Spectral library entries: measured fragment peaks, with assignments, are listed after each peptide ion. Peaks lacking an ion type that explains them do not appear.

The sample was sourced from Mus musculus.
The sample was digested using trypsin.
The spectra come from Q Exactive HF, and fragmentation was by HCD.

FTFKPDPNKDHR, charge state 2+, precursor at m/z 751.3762
120.081/49 [imm(F)]
157.107/4 [y1-H2O]
175.118/46 [y1]
221.126/17 [a2]
231.111/17 [b2-H2O]
249.122/15 [b2]
312.176/100 [y2]
378.178/8 [b3-H2O]
474.231/21 [b8²⁺]
736.372/4 [b6]
766.390/77 [y6]
978.467/59 [y8]
1106.550/5 [y9]
1190.585/6 [b10]
Assignment confidence: near certain

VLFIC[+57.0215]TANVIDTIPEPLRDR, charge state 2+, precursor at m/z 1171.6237
120.081/46 [imm(F)]
175.118/100 [y1]
185.164/15 [a2]
187.143/12 [int. TI-CO]
213.159/31 [b2]
215.138/13 [int. TI]
233.163/9 [int. LF-CO]
261.159/8 [int. LF]
290.148/12 [y2]
360.228/49 [b3]
633.340/9 [b5]
638.370/10 [y5-H2O]
656.380/32 [y5]
865.449/31 [y7-NH3]
882.485/27 [y7]
919.458/11 [b8]
1018.542/31 [b9]
1078.606/33 [y9-H2O]
1079.580/12 [y9-NH3]
1096.601/88 [y9]
1162.611/14 [precursor-H2O²⁺]
1163.126/39 [precursor-NH3²⁺]
1194.619/11 [y10-NH3]
1246.650/13 [b11]
1307.696/15 [y11-NH3]
1591.850/10 [y14-NH3]
2168.162/14 [b19]
Assignment confidence: near certain

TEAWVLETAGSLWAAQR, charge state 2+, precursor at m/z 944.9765
159.091/38 [imm(W)]
173.128/4 [int. SL-CO]
175.119/31 [y1]
201.122/10 [int. SL]
203.102/11 [a2]
230.128/9 [int. AW-CO]
231.096/39 [b2]
258.122/29 [int. AW]
258.159/12 [int. WV-CO]
284.123/7 [b3-H2O]
286.154/14 [int. WV]
302.133/69 [b3]
303.176/7 [y2]
357.189/17 [y3-NH3]
374.213/18 [y3]
445.250/21 [y4]
460.217/22 [a4]
470.204/4 [b4-H2O]
488.213/34 [b4]
559.282/9 [a5]
569.268/11 [b5-H2O]
587.279/19 [b5]
631.326/17 [y5]
700.365/4 [b6]
744.411/9 [y6]
831.439/14 [y7]
888.466/65 [y8]
959.499/37 [y9]
1060.548/61 [y10]
1171.585/9 [y11-H2O]
1189.590/67 [y11]
1284.657/8 [y12-H2O]
1302.673/100 [y12]
1401.746/40 [y13]
Assignment confidence: near certain

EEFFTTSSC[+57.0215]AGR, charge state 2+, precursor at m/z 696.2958
120.081/100 [imm(F)]
129.065/8 [int. AG]
158.092/3 [y1-NH3]
175.118/15 [y1]
231.095/22 [a2]
241.080/17 [b2-H2O]
249.122/12 [int. FT]
259.090/35 [b2]
267.148/11 [int. FF-CO]
277.115/7 [int. EF]
295.143/5 [int. FF]
388.147/6 [b3-H2O]
406.160/7 [b3]
550.239/8 [y5]
637.271/20 [y6]
738.316/25 [y7]
839.364/44 [y8]
986.437/23 [y9]
Assignment confidence: near certain